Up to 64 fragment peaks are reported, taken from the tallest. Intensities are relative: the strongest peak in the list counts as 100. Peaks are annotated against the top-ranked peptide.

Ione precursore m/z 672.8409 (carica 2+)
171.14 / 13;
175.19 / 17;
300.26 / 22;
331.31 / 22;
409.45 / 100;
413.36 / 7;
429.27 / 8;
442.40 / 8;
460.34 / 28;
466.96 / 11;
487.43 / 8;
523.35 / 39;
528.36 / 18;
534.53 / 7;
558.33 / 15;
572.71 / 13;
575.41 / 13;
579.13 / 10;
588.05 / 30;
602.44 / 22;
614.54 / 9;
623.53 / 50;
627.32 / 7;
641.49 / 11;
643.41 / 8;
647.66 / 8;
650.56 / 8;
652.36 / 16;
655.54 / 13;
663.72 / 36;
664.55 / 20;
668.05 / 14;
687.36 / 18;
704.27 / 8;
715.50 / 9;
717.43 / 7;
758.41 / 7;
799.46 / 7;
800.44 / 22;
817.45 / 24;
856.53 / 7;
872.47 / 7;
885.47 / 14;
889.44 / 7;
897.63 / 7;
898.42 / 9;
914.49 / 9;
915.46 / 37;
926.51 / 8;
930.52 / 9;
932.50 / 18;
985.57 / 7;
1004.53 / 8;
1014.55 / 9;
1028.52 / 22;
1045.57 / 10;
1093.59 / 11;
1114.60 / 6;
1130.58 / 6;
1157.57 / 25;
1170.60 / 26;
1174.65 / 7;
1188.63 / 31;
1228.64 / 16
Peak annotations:
y1 +R 175.19
y2 +R 331.31
y3 +E 460.34
y4 +D 575.41
y5 +E 704.27
y6 +L 817.45
y6++ 409.45
y7 +D 932.50
y7++ 466.96
y8 +L 1045.57
y8++ 523.35
y9 +E 1174.65
y9++ 588.05
y10++ +A 623.53
b2 +VA 171.14
b3 +E 300.26
b4 +L 413.36
b5 +D 528.36
b6 +L 641.49
b8 +ED 885.47
b9 +E 1014.55
b10 +R 1170.60
y3-H2O 442.40
y4-NH3 558.33
y5-NH3 687.36
y6-H2O 799.46
y6-NH3 800.44
y7-H2O 914.49
y7-NH3 915.46
y8-NH3 1028.52
y9-NH3 1157.57
y10-NH3 1228.64
y10-H2O++ 614.54
prec-H2O++ 663.72
Possible peptides:
1) VAELDLEDERR	99%
Modifications: none
Theoretical neutral mass: 1343.6681 Da
Precursor error: -0.6 ppm
Share of listed intensity explained: 70%
Bond coverage: 10 of 10
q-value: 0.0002
Measured neutral mass: 1343.667 Da
Stretches of unproven order: none

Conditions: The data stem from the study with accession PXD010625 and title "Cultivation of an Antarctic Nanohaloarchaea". Sample details: run type: fraction series; organism: Candidatus Nanohaloarchaeum antarcticus with Halorubrum lacusprofundi (enrichment co-culture); material: cells (whole cell protein extract); extract: SDS-PAGE gel slice, in-gel trypsin digest; fraction: gel slice below 52 kDa. Enzymatic digestion was performed using trypsin. Measurements were performed with Orbitrap Fusion Lumos as the instrument. The fragment scans are low resolution (about ±0.5 m/z).